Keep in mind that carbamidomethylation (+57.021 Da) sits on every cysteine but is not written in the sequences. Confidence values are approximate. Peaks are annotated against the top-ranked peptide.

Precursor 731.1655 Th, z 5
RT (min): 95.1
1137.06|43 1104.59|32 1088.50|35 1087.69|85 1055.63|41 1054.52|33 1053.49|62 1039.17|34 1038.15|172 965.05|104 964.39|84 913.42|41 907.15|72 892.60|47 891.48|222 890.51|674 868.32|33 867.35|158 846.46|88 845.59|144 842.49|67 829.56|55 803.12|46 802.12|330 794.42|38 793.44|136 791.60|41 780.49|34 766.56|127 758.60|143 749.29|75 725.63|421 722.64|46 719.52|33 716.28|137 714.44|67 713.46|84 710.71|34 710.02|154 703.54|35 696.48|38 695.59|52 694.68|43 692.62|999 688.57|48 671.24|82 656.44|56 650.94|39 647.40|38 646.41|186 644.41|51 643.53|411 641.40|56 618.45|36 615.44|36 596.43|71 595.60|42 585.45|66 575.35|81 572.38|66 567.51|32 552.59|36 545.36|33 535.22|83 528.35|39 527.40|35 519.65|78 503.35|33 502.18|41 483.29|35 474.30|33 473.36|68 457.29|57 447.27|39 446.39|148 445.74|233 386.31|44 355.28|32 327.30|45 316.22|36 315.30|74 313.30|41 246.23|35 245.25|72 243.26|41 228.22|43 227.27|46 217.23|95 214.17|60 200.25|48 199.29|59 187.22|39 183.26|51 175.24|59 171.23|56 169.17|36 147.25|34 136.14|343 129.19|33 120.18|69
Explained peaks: [(692.62, "b18+++"), (890.51, "y8+"), (725.63, "b19+++"), (643.53, "b17+++"), (136.14, "immonium Y"), (802.12, "b14++"), (445.74, "y8++"), (891.48, "y8+ M+1"), (646.41, "y6+"), (1038.15, "b18++"), (867.35, "b23+++"), (710.02, "b12++"), (446.39, "y4+"), (758.60, "b20+++"), (793.44, "y7+"), (766.56, "b13++"), (1087.69, "b19++"), (964.39, "b17++"), (575.35, "y5+"), (120.18, "immonium F"), (572.38, "b5+"), (1053.49, "y9+"), (214.17, "b2+"), (175.24, "y1+"), (457.29, "b4+"), (327.30, "y3-H2O+"), (1137.06, "b20++"), (447.27, "y4+ M+1"), (794.42, "y7+ M+1"), (647.40, "y6+ M+1"), (129.19, "a1+"), (1054.52, "y9+ M+1")]
Plausible peptides:
1) RGQDDAIMEQHHIAPIDM(+15.99)VVVNLYPFAETVAR [0.99]
Modified residues: oxidation on M18 | Share of listed intensity explained: 62% | Bond coverage: 17 of 31 | Order not fixed by the main ion series: R1-G2, Q3-D4, A6-H12, P15-D17, V21-L23, T29-A31

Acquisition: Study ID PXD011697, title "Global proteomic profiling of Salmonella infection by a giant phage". Enzyme used for proteolysis: trypsin. Note that the instrument was Orbitrap Fusion Lumos. Fragment masses are of low resolution, good to about 0.5 m/z.